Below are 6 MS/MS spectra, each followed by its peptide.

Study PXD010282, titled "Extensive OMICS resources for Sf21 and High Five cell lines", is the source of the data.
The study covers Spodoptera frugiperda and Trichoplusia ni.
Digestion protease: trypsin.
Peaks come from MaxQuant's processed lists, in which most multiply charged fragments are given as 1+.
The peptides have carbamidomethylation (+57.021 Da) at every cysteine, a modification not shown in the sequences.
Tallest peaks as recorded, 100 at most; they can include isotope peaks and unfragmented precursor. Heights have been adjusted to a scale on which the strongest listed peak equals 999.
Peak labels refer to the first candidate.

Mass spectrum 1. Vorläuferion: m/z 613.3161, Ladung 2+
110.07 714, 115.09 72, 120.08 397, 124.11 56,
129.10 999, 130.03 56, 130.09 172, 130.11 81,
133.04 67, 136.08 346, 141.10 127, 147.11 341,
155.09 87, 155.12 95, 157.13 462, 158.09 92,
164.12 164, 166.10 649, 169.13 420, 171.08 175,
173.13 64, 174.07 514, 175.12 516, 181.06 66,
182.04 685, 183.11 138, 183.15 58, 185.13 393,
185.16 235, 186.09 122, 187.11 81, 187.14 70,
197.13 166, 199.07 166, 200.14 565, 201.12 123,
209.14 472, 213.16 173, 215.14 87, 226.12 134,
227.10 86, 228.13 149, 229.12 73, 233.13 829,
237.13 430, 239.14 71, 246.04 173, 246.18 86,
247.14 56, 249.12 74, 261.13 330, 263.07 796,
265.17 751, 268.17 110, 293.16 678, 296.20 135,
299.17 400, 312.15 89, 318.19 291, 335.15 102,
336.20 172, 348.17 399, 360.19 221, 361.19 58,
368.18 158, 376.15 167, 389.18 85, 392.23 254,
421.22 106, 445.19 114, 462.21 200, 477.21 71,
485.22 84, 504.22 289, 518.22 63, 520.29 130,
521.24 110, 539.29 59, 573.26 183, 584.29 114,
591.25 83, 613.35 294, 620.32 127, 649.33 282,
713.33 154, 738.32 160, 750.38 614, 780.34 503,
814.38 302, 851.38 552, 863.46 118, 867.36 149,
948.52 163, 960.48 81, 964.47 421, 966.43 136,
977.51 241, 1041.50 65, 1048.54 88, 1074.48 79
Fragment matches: 750.38 = y(6)-CH4SO, 175.12 = y(1), 157.13 = a(2), 299.17 = b(3), 348.17 = y(5)-H2O++, 185.13 = b(2), 136.08 = immonium Y, 814.38 = y(6), 649.33 = y(5)-CH4SO, 977.51 = y(8)-CH4SO, 713.33 = y(5), 520.29 = y(4)-CH4SO, 863.46 = y(7)-CH4SO, 584.29 = y(4), 421.22 = y(3)-CH4SO, 158.09 = y(1)-NH3, 1048.54 = y(9)-CH4SO, 485.22 = y(3), 1041.50 = y(8)
Matches:
* LANLTEVYM(ox)R: 90%

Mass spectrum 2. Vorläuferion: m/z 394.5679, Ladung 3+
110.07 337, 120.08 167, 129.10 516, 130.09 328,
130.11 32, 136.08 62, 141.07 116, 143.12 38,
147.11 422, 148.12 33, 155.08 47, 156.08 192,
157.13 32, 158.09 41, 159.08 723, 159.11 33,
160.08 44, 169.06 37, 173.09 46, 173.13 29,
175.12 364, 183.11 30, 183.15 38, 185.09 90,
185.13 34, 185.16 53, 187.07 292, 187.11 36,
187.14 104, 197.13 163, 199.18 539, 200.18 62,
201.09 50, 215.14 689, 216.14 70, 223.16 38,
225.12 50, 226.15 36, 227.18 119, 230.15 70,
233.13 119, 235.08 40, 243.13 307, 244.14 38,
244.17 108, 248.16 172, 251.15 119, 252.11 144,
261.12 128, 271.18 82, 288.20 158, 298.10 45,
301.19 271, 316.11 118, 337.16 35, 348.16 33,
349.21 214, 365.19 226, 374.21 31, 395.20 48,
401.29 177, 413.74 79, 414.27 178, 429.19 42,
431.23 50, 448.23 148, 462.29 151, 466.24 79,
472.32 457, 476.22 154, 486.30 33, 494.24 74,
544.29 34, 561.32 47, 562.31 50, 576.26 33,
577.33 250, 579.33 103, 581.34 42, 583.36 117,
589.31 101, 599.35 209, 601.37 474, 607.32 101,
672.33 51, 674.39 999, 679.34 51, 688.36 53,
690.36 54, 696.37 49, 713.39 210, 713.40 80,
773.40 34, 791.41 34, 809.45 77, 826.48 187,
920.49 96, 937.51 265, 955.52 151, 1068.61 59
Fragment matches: 199.18 = a(2), 129.10 = y(1)-H2O, 147.11 = y(1), 110.07 = immonium H, 130.09 = y(1)-NH3, 937.51 = y(8)-H2O, 365.19 = int. LNH, 349.21 = y(3), 713.39 = y(6), 599.35 = y(5), 826.48 = y(7), 248.16 = y(2), 462.29 = y(4), 955.52 = y(8), 227.18 = b(2), 413.74 = y(7)++, 466.24 = int. NHLT, 809.45 = y(7)-NH3, 494.24 = int. ELNH, 230.15 = y(2)-H2O, 200.18 = a(2) isotope, 1068.61 = y(9), 696.37 = y(6)-NH3, 581.34 = y(5)-H2O, 148.12 = y(1) isotope, 130.11 = y(1)-H2O isotope
Matches:
* ILELNHLTTK: 99%

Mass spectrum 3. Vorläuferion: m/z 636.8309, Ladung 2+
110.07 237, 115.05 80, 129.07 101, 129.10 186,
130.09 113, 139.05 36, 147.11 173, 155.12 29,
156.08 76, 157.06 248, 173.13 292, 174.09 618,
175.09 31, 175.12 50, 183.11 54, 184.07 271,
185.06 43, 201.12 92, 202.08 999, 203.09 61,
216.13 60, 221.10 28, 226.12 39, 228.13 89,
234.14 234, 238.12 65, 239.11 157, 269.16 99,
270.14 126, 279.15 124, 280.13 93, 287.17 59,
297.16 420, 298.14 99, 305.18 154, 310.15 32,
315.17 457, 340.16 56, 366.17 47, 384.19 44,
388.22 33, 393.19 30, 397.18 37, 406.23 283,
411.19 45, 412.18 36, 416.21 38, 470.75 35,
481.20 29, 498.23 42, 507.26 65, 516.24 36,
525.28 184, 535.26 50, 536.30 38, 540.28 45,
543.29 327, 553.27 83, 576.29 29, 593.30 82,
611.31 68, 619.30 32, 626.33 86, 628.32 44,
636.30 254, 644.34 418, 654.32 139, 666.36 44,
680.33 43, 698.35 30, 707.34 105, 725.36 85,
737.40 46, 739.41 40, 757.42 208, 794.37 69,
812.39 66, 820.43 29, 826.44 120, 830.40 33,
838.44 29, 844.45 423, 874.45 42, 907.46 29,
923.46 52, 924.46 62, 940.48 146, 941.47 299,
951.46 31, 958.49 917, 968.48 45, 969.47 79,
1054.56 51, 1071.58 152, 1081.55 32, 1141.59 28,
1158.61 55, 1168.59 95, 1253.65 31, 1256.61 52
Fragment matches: 202.08 = b(2), 958.49 = y(9), 174.09 = a(2), 315.17 = b(3), 844.45 = y(8), 297.16 = b(3)-H2O, 644.34 = y(6), 543.29 = y(5), 941.47 = y(9)-NH3, 173.13 = int. SI-CO, 406.23 = y(4), 184.07 = b(2)-H2O, 110.07 = immonium H, 234.14 = y(2), 757.42 = y(7), 129.10 = y(1)-H2O, 525.28 = y(5)-H2O, 147.11 = y(1), 239.11 = int. TH, 305.18 = y(3), 1071.58 = y(10), 940.48 = y(9)-H2O, 826.44 = y(8)-H2O, 130.09 = y(1)-NH3, 201.12 = int. SI, 228.13 = int. IN, 626.33 = y(6)-H2O, 611.31 = b(6)-H2O, 203.09 = b(2) isotope, 216.13 = y(2)-H2O, 287.17 = a(3), 340.16 = int. THT, 1158.61 = y(11), 183.11 = int. SI-H2O, 1054.56 = y(10)-NH3, 968.48 = b(9), 411.19 = b(4)-H2O, 628.32 = precursor-NH3++, 185.06 = b(2)-NH3, 498.23 = b(5)-H2O, 739.41 = y(7)-H2O, 416.21 = int. NSLT, 397.18 = int. HTAS, 516.24 = b(5), 412.18 = b(4)-NH3, 470.75 = y(9)-H2O++, 388.22 = y(4)-H2O, 310.15 = int. HTA, 175.09 = a(2) isotope, 951.46 = b(9)-NH3, 1141.59 = y(11)-NH3, 221.10 = int. TH-H2O
Matches:
* NSINSLTHTASK: 99%

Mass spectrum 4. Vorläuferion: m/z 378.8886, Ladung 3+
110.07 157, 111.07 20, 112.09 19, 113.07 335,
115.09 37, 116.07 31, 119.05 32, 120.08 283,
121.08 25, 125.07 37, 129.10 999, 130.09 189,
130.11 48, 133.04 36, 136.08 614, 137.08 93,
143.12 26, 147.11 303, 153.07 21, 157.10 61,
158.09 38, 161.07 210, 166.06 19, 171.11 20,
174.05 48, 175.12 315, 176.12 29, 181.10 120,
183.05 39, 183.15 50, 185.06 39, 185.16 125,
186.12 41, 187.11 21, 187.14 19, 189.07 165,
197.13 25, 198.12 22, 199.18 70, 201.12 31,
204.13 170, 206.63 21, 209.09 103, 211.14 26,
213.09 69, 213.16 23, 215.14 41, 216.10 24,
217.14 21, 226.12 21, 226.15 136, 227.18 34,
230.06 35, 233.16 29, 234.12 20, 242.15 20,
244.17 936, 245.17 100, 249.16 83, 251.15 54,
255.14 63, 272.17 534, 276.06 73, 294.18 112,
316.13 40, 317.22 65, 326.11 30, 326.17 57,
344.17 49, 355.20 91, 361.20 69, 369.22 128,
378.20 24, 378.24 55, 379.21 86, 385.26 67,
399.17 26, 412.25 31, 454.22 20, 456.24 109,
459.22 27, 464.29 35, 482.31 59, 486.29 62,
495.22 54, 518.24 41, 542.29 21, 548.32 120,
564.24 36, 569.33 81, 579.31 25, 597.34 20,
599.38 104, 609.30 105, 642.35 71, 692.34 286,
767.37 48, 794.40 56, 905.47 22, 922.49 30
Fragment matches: 129.10 = y(1)-H2O, 147.11 = y(1), 120.08 = immonium F, 130.09 = y(1)-NH3, 204.13 = y(2), 185.16 = a(2), 317.22 = y(3), 794.40 = y(7), 130.11 = y(1)-H2O isotope, 186.12 = y(2)-H2O, 464.29 = y(4), 922.49 = y(8), 579.31 = y(5), 121.08 = immonium F isotope, 213.16 = b(2), 905.47 = y(8)-NH3, 187.11 = y(2)-NH3
Matches:
* LVKNTDFLGK: 90%

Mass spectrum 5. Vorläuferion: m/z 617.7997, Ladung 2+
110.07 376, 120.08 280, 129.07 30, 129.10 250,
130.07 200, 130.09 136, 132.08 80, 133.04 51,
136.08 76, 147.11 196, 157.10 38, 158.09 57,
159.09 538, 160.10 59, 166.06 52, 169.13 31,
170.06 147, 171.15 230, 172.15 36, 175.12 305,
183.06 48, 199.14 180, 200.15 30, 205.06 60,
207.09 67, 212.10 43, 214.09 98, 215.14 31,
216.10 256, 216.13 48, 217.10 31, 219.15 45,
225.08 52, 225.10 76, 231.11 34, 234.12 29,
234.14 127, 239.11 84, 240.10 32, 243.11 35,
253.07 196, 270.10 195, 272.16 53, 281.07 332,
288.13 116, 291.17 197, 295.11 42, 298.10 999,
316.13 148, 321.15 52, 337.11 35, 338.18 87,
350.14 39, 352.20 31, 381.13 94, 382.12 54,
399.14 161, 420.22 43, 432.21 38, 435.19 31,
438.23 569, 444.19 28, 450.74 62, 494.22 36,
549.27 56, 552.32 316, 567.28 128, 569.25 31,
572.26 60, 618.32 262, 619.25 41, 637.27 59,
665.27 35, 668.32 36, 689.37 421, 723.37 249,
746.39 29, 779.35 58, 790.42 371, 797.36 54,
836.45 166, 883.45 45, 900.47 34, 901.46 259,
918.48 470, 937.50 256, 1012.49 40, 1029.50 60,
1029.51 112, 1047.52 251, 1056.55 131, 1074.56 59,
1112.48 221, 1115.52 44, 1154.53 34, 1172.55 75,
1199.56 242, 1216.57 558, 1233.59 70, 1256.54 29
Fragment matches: 298.10 = b(2), 438.23 = y(4), 110.07 = immonium H, 120.08 = immonium F, 937.50 = y(9), 129.10 = y(1)-H2O, 723.37 = y(7), 291.17 = y(3), 147.11 = y(1), 270.10 = a(2), 836.45 = y(8), 399.14 = b(3), 130.09 = y(1)-NH3, 1056.55 = y(10)-H2O, 567.28 = y(5), 234.14 = y(2), 381.13 = b(3)-H2O, 1074.56 = y(10), 779.35 = b(7)-H2O, 549.27 = y(5)-H2O, 797.36 = b(7), 133.04 = a(1), 216.13 = y(2)-H2O, 420.22 = y(4)-H2O, 668.32 = b(6), 494.22 = b(4)-H2O, 569.25 = b(5), 352.20 = int. HTI
Matches:
* CHTIGVEFGSK: 99%

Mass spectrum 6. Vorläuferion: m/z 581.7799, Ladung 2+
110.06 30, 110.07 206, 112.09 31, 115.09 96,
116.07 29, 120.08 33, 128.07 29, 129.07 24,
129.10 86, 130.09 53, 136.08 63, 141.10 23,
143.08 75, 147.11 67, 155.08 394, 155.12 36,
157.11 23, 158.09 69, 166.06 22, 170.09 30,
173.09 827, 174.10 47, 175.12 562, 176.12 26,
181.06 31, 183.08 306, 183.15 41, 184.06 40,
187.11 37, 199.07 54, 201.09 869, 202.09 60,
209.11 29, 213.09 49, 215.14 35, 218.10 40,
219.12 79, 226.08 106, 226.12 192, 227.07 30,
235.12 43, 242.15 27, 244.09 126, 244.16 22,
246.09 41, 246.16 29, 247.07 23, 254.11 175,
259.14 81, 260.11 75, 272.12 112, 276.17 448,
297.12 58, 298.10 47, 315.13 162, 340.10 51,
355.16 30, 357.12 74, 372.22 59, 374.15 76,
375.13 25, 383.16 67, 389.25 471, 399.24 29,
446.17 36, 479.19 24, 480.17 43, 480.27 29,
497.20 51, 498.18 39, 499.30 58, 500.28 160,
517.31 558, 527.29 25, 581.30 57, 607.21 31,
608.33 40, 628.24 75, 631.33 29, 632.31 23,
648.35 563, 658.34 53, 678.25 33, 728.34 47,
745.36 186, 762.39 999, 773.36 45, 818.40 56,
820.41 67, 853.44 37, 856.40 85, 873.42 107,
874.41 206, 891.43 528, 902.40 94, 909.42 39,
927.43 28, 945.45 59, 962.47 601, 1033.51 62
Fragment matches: 762.39 = y(6), 201.09 = b(2), 173.09 = a(2), 962.47 = y(8), 648.35 = y(5), 175.12 = y(1), 517.31 = y(4), 891.43 = y(7), 389.25 = y(3), 276.17 = y(2), 183.08 = b(2)-H2O, 874.41 = y(7)-NH3, 745.36 = y(6)-NH3, 254.11 = b(3)-H2O, 315.13 = int. AEN, 500.28 = y(4)-NH3, 244.09 = int. EN, 272.12 = b(3), 873.42 = y(7)-H2O, 226.08 = int. EN-H2O, 115.09 = int. AA-CO, 259.14 = y(2)-NH3, 374.15 = int. NMQ, 628.24 = b(6)-H2O, 143.08 = int. AA, 260.11 = int. MQ, 357.12 = int. ENM-H2O, 158.09 = y(1)-NH3, 383.16 = b(4)-H2O, 1033.51 = y(9), 202.09 = b(2) isotope, 372.22 = y(3)-NH3, 945.45 = y(8)-NH3, 499.30 = y(4)-H2O, 297.12 = int. AEN-H2O, 497.20 = b(5)-H2O, 174.10 = a(2) isotope, 246.09 = int. NM, 218.10 = int. NM-CO, 498.18 = b(5)-NH3, 446.17 = int. AENM, 215.14 = int. LT, 112.09 = immonium R-NH3, 631.33 = y(5)-NH3, 242.15 = int. QL, 176.12 = y(1) isotope, 375.13 = int. ENM, 157.11 = y(1)-H2O
Matches:
* EAAENMQLTR: 99%